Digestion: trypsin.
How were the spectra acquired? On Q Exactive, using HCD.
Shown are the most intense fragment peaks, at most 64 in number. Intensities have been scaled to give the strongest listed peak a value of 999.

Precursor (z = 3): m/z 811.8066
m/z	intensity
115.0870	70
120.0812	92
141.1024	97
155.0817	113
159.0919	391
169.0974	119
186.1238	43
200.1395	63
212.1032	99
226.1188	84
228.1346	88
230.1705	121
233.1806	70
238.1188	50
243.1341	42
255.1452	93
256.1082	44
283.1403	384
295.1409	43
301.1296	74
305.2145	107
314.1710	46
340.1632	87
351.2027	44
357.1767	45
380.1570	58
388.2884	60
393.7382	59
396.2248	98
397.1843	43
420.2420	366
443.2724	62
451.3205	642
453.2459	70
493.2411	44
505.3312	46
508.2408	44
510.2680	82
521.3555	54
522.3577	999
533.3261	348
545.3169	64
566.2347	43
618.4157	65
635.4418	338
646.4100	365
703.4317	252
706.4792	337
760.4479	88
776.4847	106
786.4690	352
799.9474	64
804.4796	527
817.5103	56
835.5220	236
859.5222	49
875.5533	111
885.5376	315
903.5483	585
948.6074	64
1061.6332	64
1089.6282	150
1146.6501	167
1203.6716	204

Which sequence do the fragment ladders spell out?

The 3+ precursor ion, m/z 811.8066, has neutral mass 2432.398 Da.

y series, C-terminal residue first, counted from water plus a proton (19.018):
y1 451.3205: +432.3027 = K(+304.21)
y2 522.3577: +71.0372 = A
y3 635.4418: +113.0841 = L/I
y4 706.4792: +71.0374 = A
y5 835.5220: +129.0428 = E
y6 948.6074: +113.0854 = L/I
MH+ - last y ion: 1484.80 = a stretch of undetermined residues

b series, N-terminal residue first, counted from a proton (1.007):
b1 420.2420: +419.2347 = D with the terminal +304.21
b2 533.3261: +113.0841 = L/I
b3 646.4100: +113.0839 = L/I
b4 703.4317: +57.0217 = G
b5 804.4796: +101.0479 = T
b6 903.5483: +99.0687 = V
b7 1089.6282: +186.0799 = W
b8 1146.6501: +57.0219 = G
b9 1203.6716: +57.0215 = G

From b 1203.6716, y 948.6074 and the neutral mass: 282.13 = a stretch of undetermined residues

These steps get as far as (tmtpro)-DLLGTVWGG[gap 282.13]LEALAK(tmtpro), leaving the gaps open. Mass does not tell L from I, so L stands for either.

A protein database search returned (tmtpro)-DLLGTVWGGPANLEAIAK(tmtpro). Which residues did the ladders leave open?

Gap 282.13 -> PAN (282.133)
Peptide mass: 2432.392 Da (calculated).

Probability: 0.99
Peak labels:
141.10	internal PA-28
155.08	internal GP
159.09	immonium W
169.10	internal PA
200.14	internal NL-28
212.10	internal GGP
226.12	internal GPA
228.13	internal NL
243.13	internal LE
283.14	internal PAN
301.13	internal WGG
305.21	intact tag
314.17	internal LEA
340.16	internal GPAN
357.18	internal NLE
396.22	internal PANL
420.24	b1
451.32	y1
505.33	a2
522.36	y2
533.33	b2
618.42	a3
635.44	y3
646.41	b3
703.43	b4
706.48	y4
776.48	a5
786.47	b5-18
804.48	b5
817.51	y5-18
835.52	y5
875.55	a6
885.54	b6-18
903.55	b6
948.61	y6
1061.63	a7
1089.63	b7
1146.65	b8
1203.67	b9